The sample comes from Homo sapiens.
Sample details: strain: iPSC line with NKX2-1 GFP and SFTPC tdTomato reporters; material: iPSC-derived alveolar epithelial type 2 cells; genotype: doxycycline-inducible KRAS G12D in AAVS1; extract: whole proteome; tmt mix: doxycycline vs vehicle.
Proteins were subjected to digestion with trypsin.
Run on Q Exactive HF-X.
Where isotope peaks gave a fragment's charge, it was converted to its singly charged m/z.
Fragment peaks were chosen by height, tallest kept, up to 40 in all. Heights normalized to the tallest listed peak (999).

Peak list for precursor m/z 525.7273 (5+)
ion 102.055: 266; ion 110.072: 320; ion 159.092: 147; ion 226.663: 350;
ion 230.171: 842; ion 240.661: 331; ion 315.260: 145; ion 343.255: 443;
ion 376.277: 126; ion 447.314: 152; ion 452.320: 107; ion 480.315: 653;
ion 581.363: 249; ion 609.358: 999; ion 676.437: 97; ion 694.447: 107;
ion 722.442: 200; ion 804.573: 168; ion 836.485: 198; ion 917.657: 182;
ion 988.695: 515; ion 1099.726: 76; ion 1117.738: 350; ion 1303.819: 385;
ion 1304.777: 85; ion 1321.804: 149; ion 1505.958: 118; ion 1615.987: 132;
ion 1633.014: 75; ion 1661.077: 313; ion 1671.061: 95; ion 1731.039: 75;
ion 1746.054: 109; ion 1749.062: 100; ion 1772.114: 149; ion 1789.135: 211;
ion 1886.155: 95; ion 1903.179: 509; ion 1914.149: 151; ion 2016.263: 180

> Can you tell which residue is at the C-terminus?
Lysine (K)

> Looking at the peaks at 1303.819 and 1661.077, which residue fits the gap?
The two peaks differ by 357.258; this matches lysine (K) with a TMT 6/10/11-plex tag, residue mass 357.258.

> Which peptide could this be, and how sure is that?
[TMT6plex]-LHELNQK[TMT6plex]WEALK[TMT6plex]AK[TMT6plex] (99%)

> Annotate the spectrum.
[(609.358, "b3"), (230.171, "cleaved tag"), (480.315, "b2"), (988.695, "y5"), (1903.179, "y10"), (343.255, "b1"), (1303.819, "y7"), (1117.738, "y6"), (240.661, "b2++"), (110.072, "imm H"), (1661.077, "y8"), (102.055, "imm E"), (581.363, "a3"), (1789.135, "y9"), (722.442, "b4"), (836.485, "b5"), (917.657, "y4"), (2016.263, "y11"), (804.573, "y3"), (447.314, "y2"), (1321.804, "b7"), (1772.114, "y9-NH3"), (159.092, "imm W"), (315.260, "a1"), (376.277, "y1"), (452.320, "a2"), (694.447, "a4"), (1886.155, "y10-NH3"), (1304.777, "b7-NH3"), (1099.726, "y6-H2O")]